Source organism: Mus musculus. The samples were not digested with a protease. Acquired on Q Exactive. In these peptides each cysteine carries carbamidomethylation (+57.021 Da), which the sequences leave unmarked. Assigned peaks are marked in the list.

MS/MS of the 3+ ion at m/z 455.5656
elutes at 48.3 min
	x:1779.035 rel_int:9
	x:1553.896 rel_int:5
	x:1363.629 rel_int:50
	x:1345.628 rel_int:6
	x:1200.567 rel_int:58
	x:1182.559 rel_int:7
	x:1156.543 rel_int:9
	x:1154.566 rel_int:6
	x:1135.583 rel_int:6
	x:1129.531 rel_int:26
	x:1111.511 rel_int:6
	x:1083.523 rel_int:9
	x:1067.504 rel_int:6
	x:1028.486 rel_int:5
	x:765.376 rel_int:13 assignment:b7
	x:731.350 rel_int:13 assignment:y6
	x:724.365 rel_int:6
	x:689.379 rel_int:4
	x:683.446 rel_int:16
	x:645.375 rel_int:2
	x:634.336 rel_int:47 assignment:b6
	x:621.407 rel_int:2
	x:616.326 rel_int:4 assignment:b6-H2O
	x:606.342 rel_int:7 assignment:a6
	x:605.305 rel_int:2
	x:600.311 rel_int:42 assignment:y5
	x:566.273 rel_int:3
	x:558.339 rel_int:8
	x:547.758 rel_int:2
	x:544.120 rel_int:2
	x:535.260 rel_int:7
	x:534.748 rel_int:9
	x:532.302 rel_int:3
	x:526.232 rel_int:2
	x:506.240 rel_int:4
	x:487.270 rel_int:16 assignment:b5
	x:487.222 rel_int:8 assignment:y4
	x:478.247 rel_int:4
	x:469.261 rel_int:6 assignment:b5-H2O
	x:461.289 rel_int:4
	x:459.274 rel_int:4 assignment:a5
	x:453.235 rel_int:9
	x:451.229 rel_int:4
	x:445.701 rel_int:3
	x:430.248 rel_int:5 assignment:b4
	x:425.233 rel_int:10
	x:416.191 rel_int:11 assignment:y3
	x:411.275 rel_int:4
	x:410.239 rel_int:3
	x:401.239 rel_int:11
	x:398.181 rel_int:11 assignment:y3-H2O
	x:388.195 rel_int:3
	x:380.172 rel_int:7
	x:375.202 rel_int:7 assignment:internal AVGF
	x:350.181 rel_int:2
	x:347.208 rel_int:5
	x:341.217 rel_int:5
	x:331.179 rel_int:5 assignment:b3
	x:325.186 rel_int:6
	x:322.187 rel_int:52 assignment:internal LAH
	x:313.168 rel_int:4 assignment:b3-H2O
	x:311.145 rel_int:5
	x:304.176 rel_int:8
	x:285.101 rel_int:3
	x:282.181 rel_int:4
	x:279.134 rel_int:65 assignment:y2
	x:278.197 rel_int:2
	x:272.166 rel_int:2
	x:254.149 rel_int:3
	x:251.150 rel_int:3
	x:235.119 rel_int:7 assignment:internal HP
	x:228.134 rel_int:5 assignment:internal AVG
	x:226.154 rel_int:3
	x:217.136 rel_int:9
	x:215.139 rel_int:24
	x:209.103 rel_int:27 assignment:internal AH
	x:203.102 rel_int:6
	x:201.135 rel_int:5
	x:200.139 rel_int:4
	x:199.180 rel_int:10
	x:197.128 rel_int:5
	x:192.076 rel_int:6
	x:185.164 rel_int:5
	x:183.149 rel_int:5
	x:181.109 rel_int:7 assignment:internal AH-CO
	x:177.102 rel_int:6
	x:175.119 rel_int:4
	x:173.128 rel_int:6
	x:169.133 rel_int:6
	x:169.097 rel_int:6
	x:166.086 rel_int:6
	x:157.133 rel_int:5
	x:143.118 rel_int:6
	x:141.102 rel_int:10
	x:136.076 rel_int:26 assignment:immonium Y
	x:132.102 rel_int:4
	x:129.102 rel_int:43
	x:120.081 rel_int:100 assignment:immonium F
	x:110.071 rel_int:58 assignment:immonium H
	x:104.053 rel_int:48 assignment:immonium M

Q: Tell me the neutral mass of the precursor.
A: In daltons, 1363.675, from (m/z − 1.00728) × 3.

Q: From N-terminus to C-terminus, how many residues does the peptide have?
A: It has 12 residues.

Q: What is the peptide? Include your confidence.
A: KMAVGFMLAHPY 0.99

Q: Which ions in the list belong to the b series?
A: b3, b4, b5, b6 and b7.

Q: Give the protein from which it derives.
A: Alpha-amylase 1 (Amy1, P00687), residues 337 to 348 (other genes whose proteins hold it: 4).

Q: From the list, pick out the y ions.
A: y2, y3, y4, y5 and y6.

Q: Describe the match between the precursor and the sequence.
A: Theory gives m/z 455.5666; the error is then -2.3 ppm.